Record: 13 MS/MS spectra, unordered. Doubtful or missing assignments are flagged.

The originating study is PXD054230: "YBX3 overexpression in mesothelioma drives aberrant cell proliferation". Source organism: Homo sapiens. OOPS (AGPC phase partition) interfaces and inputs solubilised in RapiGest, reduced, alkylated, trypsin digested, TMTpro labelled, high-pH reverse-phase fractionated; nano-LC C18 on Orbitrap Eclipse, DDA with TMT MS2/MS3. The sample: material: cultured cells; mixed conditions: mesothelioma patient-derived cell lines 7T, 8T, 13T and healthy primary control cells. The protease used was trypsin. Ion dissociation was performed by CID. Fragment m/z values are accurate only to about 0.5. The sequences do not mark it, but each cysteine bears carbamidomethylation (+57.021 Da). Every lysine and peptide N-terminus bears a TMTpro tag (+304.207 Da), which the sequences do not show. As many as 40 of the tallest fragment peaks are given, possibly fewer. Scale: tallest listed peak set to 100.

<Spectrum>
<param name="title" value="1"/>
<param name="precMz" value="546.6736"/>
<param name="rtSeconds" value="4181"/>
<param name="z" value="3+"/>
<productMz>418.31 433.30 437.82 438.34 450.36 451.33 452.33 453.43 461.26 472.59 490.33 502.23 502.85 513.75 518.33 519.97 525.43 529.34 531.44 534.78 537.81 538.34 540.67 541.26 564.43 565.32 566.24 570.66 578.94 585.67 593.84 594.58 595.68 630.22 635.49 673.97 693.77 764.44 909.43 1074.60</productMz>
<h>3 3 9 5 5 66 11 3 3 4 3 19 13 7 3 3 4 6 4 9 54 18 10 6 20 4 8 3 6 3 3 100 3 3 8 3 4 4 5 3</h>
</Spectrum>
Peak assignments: 418.31 = b1, 433.30 = y1-H2O, 437.82 = b5(2+), 451.33 = y1, 452.33 = y1+i, 502.23 = b6(2+), 518.33 = a2, 537.81 = b7(2+), 540.67 = p-H2O(3+), 564.43 = y2, 565.32 = y2+i, 594.58 = b8(2+), 635.49 = y3, 764.44 = y4, 1074.60 = b7
Likeliest peptide: LQTNIEALK - 99%

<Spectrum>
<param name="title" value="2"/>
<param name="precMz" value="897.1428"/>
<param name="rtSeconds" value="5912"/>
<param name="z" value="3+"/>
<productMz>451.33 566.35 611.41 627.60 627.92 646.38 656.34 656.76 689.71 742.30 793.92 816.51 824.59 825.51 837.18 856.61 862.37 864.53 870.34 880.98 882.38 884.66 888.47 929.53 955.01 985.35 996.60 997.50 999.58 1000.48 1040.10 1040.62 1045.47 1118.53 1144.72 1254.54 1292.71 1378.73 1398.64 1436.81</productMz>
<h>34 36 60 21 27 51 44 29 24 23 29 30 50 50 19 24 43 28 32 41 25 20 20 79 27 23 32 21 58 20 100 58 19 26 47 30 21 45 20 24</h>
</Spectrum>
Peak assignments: 451.33 = y1, 611.41 = y2, 627.92 = y8(2+), 646.38 = b9(2+), 656.34 = y9(2+), 689.71 = b10(2+), 742.30 = y3, 816.51 = b5, 837.18 = b14-H2O(2+) or y12(2+), 870.34 = y4, 880.98 = y13(2+), 929.53 = b6, 999.58 = y5, 1000.48 = y5+i, 1040.10 = b17(2+), 1144.72 = b8, 1254.54 = y8, 1378.73 = b10, 1398.64 = y10
Likeliest peptide: LGDLLISQFSGPSAEQMCK - 99%

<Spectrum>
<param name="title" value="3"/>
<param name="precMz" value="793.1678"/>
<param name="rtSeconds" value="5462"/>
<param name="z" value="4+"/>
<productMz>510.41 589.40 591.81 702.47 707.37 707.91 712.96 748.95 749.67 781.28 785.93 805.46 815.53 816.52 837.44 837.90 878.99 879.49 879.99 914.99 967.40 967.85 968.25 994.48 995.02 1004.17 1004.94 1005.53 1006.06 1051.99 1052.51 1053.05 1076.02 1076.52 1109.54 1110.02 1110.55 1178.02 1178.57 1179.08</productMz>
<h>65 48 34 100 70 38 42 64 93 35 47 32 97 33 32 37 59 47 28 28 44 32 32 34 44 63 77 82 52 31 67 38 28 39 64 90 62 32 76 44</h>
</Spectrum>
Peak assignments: 589.40 = b3, 591.81 = b8(2+), 702.47 = b4, 707.37 = b10(2+), 748.95 = y11(2+), 781.28 = b11(2+), 785.93 = y18(3+), 805.46 = y12(2+), 815.53 = b5, 816.52 = b5+i, 837.90 = b12(2+), 878.99 = y13(2+), 914.99 = y14(2+), 994.48 = y15(2+), 1052.51 = y16(2+), 1076.52 = b17(2+), 1110.02 = y17(2+), 1178.57 = y18(2+)
Likeliest peptide: VANILHDDCAFLSAFGDVSKPER - 99%

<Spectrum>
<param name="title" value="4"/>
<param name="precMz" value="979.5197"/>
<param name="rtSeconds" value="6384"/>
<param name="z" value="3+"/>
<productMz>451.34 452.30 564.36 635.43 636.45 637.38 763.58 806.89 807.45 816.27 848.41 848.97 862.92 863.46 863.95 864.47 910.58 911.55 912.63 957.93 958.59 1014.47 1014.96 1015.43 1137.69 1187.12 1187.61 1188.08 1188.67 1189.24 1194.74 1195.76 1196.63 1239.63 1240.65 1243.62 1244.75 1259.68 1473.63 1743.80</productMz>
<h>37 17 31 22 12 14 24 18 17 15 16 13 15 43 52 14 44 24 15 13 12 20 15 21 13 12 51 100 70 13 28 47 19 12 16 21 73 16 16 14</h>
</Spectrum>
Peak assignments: 451.34 = y1, 564.36 = y2, 635.43 = y3, 636.45 = y3+i, 763.58 = y4, 862.92 = b14-H2O(2+), 910.58 = y5, 911.55 = y5+i, 957.93 = b17(2+), 958.59 = y16(2+), 1014.47 = b18(2+), 1015.43 = y18(2+), 1137.69 = y8, 1187.12 = b21(2+), 1194.74 = y9, 1239.63 = b9, 1243.62 = b22(2+)
Likeliest peptide: IVDDCGGAFTMGTIGGGIFQAIK - 99%

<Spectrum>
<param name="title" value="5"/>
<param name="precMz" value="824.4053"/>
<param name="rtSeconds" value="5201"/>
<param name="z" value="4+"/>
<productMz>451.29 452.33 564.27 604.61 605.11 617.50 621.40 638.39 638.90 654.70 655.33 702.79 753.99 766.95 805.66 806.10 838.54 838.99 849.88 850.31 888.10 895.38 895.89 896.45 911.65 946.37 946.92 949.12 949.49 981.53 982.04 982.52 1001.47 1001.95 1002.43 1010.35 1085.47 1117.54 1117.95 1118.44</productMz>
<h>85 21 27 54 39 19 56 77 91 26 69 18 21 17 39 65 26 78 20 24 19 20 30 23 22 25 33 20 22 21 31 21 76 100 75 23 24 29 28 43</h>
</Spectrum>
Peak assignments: 451.29 = y1, 452.33 = y1+i, 564.27 = y2, 621.40 = y3, 638.39 = a3 or y11(2+), 702.79 = y12(2+), 895.89 = b12(2+), 946.37 = b13(2+), 1001.47 = b14-H2O(2+), 1010.35 = b14(2+)
Likeliest peptide: MTEEPLMCAYCVTEPGAGSDVAGIK - 60%

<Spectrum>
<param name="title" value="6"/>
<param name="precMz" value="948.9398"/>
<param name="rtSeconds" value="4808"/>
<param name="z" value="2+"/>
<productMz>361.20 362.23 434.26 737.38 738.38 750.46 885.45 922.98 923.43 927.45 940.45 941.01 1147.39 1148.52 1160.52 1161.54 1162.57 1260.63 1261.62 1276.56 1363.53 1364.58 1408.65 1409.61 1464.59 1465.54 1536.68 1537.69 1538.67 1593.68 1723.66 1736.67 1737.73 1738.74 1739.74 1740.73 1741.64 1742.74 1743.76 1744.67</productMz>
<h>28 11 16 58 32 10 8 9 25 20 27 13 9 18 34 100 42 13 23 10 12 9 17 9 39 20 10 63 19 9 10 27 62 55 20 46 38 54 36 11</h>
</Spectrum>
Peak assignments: 361.20 = y2, 434.26 = b1, 737.38 = b4, 738.38 = b4+i, 750.46 = y5, 1147.39 = b7, 1160.52 = y8, 1260.63 = b8, 1536.68 = b10
Likeliest peptide: ETSDCSYLFEWR - 90%

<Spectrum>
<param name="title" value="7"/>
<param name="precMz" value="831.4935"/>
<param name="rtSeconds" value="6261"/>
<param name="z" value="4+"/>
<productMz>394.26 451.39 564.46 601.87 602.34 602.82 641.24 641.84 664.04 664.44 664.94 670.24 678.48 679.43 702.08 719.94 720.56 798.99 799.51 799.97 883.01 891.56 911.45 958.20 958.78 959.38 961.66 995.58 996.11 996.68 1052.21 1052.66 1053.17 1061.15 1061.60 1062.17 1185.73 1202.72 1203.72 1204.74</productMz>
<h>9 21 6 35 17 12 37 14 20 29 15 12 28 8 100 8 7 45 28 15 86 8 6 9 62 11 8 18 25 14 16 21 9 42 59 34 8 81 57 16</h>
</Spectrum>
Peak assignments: 451.39 = y1, 564.46 = y2, 601.87 = y8(2+), 678.48 = y3, 679.43 = y3+i, 702.08 = y10(2+), 719.94 = b8(2+), 798.99 = b10(2+), 891.56 = y5, 911.45 = b12(2+), 995.58 = b14-H2O(2+), 1052.21 = b15-H2O(2+), 1061.60 = b15(2+), 1185.73 = y8-NH3, 1202.72 = y8, 1203.72 = y8+i
Likeliest peptide: VKTPSFGISAPQVSIPDVNVNLK - 90%

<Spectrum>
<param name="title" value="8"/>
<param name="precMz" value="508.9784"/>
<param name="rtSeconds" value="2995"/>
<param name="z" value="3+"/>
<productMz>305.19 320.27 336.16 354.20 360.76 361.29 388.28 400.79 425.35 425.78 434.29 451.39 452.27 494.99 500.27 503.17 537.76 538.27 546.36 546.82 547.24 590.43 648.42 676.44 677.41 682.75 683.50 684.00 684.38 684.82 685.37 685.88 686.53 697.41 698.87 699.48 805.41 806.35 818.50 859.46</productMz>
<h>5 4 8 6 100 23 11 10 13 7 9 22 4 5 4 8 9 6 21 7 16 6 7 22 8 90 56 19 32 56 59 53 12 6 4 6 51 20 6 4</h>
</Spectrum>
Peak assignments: 434.29 = b1 or y1-NH3, 451.39 = y1, 452.27 = y1+i, 503.17 = p-H2O(3+), 537.76 = b6(2+), 546.36 = y6(2+) or y2-H2O, 590.43 = b2
Likeliest peptide: EREEILK - 45% or EAITVQQK - 15%
The evidence is split between these peptides.

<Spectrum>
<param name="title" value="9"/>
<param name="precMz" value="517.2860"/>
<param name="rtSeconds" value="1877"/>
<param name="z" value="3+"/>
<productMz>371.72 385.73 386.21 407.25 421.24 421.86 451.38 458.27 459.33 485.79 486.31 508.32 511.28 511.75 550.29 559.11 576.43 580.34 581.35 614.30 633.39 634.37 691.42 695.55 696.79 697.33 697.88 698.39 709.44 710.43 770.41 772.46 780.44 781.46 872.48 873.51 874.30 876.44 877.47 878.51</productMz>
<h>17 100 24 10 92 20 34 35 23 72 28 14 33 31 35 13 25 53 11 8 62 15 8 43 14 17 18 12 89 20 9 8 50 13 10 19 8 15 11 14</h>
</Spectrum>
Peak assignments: 385.73 = b4(2+), 421.24 = b5(2+), 451.38 = y1, 485.79 = b6(2+), 511.28 = p-H2O(3+), 550.29 = b7(2+), 559.11 = y7(2+), 580.34 = y2, 581.35 = y2+i, 633.39 = b3, 634.37 = b3+i, 691.42 = y3-H2O, 709.44 = y3, 710.43 = y3+i, 770.41 = b4, 780.44 = y4, 781.46 = y4+i
Likeliest peptide: EAQHAEEK - 99%

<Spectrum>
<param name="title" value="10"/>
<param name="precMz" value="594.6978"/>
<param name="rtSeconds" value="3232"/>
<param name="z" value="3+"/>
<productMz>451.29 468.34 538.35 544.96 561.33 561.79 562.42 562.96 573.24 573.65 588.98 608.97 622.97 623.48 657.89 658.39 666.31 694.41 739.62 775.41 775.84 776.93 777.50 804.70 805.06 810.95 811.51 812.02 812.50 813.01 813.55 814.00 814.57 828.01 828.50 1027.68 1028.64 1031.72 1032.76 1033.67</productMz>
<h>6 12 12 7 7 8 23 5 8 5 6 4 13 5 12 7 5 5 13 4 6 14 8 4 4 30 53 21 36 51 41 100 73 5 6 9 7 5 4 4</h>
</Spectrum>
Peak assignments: 451.29 = y1, 468.34 = b1, 538.35 = y2, 544.96 = b4(2+), 573.24 = b5(2+), 622.97 = b6(2+), 666.31 = b7(2+), 694.41 = y4
Likeliest peptide: YMGKGVSK - 90%

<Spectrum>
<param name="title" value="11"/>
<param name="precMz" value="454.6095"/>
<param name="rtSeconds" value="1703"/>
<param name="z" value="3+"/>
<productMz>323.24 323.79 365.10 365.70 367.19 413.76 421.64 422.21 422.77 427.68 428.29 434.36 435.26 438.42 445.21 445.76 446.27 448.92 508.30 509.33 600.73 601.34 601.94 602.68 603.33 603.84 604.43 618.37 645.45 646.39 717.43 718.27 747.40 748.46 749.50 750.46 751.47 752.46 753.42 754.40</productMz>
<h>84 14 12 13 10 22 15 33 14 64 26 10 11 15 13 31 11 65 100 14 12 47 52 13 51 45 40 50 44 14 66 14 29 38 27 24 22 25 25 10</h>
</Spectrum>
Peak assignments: 427.68 = b5(2+), 448.92 = p-H2O(3+), 508.30 = y2, 509.33 = y2+i, 618.37 = b3, 645.45 = y3, 646.39 = y3+i, 717.43 = b4, 718.27 = b4+i
Likeliest peptide: GQQVHGK - 75%

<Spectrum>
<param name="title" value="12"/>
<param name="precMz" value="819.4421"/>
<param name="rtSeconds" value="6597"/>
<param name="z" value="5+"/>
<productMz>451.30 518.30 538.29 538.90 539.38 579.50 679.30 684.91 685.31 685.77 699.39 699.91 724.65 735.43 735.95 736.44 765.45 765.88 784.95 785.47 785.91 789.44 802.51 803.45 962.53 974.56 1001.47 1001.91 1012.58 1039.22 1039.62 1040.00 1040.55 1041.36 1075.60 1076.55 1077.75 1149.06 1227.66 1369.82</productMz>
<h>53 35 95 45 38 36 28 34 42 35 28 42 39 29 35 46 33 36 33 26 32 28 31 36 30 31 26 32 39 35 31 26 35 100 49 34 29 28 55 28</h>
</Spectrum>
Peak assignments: 679.30 = y6, 684.91 = y13(2+), 735.43 = y14(2+), 784.95 = y15(2+), 962.53 = b7, 974.56 = y9, 1075.60 = b8, 1076.55 = b8+i, 1227.66 = b22(2+)
Likeliest peptide: AMQAAGQIPATALLPTMTPDGLAVTPTPVPVVGSQMTR - 60%

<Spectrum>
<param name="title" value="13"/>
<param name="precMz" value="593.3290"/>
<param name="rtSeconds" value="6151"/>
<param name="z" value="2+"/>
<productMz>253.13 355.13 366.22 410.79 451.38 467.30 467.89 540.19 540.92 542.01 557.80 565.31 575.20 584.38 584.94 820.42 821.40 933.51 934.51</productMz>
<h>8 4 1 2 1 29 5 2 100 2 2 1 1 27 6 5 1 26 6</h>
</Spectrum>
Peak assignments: 253.13 = y2, 366.22 = y3, 584.38 = p-H2O(2+), 820.42 = b4, 821.40 = b4+i, 933.51 = b5, 934.51 = b5+i
Likeliest peptide: ICELLFS - 90%